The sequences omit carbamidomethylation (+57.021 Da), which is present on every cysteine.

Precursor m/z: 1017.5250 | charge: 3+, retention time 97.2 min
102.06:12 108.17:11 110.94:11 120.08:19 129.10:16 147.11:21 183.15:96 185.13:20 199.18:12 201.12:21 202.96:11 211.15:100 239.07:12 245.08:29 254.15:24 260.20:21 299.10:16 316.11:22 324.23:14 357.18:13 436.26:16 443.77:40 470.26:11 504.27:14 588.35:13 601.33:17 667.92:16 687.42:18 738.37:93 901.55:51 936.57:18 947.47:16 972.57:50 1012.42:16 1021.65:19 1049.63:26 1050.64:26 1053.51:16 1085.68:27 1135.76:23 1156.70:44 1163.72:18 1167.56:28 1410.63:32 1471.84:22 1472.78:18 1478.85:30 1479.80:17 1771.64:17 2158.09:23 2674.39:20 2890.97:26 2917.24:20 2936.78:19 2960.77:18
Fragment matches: 147.11 = y1; 260.20 = y2; 504.27 = y4; 738.37 = y6; 1053.51 = y9; 1167.56 = y10; 1410.63 = y12; 129.10 = y1-H2O; 254.15 = b3-H2O; 601.33 = b6-H2O; 324.23 = int(PII); 470.26 = int(IINE); 102.06 = imm. E; 120.08 = imm. F
Peptide call: GTLFSLLEEDIVPIINENDSISFDEIK - 90%
Mods: none; Elemental formula: C137H216N30O48; Theoretical neutral mass: 3049.5383 Da; Intensity explained: 24%; Backbone bonds with an ion: 7 of 26; From protein: Glutamate 5-kinase (proB, A0A0B7GZ15); Residues: 124-150; Measured neutral mass: 3049.553 Da; Order not shown by the fragments: G1-I15, N16-E17, D19-I21, S22-F23, D24-E25

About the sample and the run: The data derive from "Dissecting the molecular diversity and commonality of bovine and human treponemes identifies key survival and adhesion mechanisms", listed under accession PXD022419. Conditions of this sample: material: cell pellet. Cleavage enzyme: trypsin. The data come from Q Exactive.